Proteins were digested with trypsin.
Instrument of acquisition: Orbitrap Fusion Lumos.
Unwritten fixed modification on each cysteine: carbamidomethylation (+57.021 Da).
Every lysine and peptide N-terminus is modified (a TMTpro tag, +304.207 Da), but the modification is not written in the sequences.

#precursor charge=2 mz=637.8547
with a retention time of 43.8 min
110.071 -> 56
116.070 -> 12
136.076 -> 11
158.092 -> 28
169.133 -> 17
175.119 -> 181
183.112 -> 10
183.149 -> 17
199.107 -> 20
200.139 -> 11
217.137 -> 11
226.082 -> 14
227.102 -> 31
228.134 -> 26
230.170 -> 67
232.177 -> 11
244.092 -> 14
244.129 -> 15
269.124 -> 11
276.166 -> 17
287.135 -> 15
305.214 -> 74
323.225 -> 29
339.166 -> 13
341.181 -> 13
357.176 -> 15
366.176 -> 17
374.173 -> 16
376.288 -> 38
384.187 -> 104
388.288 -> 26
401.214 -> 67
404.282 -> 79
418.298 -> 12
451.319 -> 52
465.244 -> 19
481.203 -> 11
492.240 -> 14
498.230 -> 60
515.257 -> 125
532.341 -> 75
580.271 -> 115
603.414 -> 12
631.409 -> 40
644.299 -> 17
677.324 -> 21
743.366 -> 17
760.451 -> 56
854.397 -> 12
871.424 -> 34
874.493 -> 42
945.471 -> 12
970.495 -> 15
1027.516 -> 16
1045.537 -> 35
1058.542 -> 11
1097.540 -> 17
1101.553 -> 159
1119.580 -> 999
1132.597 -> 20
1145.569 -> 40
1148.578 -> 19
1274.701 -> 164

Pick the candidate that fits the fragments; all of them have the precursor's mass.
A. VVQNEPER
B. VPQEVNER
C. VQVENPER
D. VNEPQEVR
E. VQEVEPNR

C, which is VQVENPER.

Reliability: 99%
Fragment ions: {"158.09": "y1-NH3+", "175.12": "y1+", "287.14": "y2-NH3+", "305.21": "tag ion", "339.17": "internal QVE-H2O", "357.18": "internal QVE", "376.29": "a1+", "384.19": "y3-NH3+", "401.21": "y3+", "404.28": "b1+", "498.23": "y4-NH3+", "515.26": "y4+", "532.34": "b2+", "603.41": "a3+", "631.41": "b3+", "644.30": "y5+", "743.37": "y6+", "760.45": "b4+", "854.40": "y7-NH3+", "871.42": "y7+", "874.49": "b5+", "1274.70": "precursor+"}